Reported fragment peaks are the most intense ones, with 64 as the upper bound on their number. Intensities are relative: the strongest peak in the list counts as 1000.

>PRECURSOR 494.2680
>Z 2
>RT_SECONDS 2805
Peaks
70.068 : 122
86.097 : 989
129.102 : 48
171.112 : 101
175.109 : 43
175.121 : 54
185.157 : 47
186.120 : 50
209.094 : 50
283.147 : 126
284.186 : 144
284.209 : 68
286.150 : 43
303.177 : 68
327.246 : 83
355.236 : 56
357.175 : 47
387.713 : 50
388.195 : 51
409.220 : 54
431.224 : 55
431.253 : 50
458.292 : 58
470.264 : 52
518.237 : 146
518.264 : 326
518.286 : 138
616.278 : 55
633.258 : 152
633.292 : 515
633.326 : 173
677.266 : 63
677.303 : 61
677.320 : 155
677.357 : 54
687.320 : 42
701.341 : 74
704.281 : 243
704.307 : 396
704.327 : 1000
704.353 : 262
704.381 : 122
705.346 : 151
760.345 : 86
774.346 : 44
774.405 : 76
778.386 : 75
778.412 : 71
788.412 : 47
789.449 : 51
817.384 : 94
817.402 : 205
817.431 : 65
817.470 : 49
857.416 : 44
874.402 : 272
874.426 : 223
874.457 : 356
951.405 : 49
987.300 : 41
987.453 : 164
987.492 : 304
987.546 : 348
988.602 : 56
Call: LGIADSQQR
How sure: 99%
Alternative assignments: none in contention
Molecular formula: C40H70N14O15 | Calculated mass: 986.5145 Da | Mass error: +7.0 ppm | Bonds covered: 8 of 8 | Residues the ladder does not order: none
Ion assignments:
86.097: imm(L/I)
171.112: b2
175.121: y1
284.186: b3
286.150: y2-NH3
303.177: y2
355.236: b4
357.175: GIAD internal
409.220: y7++
431.224: y3
470.264: b5
518.264: y4
616.278: y5-NH3
633.292: y5
687.320: y6-NH3
704.327: y6
817.402: y7
857.416: y8-NH3
874.426: y8

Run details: Conditions of this sample: organism: Lactobacillus reuteri; strain: ATCC 23272; material: cell pellet; time: 60 h growth; medium: MRS broth, anaerobic. The protease here was trypsin. The instrument was TripleTOF 5600.